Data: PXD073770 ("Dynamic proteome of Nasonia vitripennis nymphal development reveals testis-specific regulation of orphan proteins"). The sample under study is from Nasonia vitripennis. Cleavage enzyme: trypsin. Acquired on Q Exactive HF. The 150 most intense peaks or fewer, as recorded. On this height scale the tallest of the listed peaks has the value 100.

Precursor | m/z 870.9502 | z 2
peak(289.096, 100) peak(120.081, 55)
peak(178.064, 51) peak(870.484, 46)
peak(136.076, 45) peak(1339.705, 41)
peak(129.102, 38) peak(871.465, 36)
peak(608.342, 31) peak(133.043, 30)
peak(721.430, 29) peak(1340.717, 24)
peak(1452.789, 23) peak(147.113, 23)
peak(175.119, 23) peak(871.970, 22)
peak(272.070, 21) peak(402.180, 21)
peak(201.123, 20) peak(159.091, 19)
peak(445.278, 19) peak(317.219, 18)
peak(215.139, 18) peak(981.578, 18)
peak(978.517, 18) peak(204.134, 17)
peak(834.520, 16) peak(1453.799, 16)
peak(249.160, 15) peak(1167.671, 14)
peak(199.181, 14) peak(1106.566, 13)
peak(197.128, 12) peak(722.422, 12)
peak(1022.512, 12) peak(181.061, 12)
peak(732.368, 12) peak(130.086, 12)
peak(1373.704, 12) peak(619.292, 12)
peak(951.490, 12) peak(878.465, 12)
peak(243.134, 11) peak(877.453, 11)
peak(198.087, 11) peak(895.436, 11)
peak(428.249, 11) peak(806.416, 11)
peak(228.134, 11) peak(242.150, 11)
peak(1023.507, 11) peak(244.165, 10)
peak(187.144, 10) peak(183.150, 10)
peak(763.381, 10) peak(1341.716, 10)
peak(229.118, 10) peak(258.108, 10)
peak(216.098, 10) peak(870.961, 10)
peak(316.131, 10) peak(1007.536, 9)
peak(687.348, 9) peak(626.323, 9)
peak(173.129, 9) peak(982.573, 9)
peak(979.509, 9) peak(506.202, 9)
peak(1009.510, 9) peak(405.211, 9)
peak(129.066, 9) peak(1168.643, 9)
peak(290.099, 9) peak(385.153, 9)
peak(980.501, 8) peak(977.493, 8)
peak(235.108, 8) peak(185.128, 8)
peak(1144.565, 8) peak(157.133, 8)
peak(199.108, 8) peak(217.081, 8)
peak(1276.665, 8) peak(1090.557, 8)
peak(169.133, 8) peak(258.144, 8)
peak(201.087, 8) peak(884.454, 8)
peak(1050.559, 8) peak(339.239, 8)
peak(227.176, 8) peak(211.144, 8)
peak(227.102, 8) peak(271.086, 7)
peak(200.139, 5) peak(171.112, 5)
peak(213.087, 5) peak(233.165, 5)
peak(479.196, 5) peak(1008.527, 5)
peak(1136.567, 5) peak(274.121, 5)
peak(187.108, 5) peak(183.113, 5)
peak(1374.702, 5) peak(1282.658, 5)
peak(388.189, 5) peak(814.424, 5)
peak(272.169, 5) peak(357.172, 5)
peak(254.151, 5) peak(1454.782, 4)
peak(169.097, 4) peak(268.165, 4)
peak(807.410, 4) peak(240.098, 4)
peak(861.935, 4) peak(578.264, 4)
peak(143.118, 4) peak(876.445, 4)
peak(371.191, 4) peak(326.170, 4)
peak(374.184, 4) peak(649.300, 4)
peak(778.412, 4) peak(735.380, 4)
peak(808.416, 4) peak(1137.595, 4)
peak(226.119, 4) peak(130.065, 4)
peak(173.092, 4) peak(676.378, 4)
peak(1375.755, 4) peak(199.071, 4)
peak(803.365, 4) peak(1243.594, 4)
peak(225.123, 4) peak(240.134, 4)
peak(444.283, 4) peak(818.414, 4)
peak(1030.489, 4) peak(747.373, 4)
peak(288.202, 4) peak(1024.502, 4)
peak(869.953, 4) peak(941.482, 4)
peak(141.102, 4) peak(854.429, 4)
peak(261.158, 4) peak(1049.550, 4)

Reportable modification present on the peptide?
Yes, the peptide has carbamidomethylation on C1.

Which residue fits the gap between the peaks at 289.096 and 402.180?
Observed 113.084, residue mass 113.084, matched to leucine or isoleucine (L/I).

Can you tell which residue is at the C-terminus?
K = lysine.

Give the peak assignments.
289.10: b2
120.08: imm. F
136.08: imm. Y
1339.71: y11
129.10: y1-H2O
608.34: y5
133.04: a1
721.43: y6
1340.72: y11 M+1
1452.79: y12
147.11: y1
272.07: b2-NH3
402.18: b3
159.09: imm. W
445.28: y4
317.22: y3
981.58: y8
204.13: y2
834.52: y7
1453.80: y12 M+1
1167.67: y9
199.18: int. IL-CO
130.09: y1-NH3
428.25: y4-NH3
242.15: int. QI
1341.72: y11 M+2
506.20: int. GDWF
405.21: int. LYQ
290.10: b2 M+1
385.15: b3-NH3
227.18: int. IL
271.09: b2-H2O
171.11: int. IG
233.17: int. FI-CO
187.11: y2-NH3
861.94: parent-H2O²⁺
143.12: int. IG-CO
374.18: a3
261.16: int. FI

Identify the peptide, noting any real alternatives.
C(cam)QIGDWFILYQLGK
How sure: fairly confident, 90%
Competing matches: none found
Probably co-isolated: VGPLPWLGPFTDEALK/2 at m/z 870.47, with b3 254.15, y9 977.49, y11 1276.67, y12 1373.70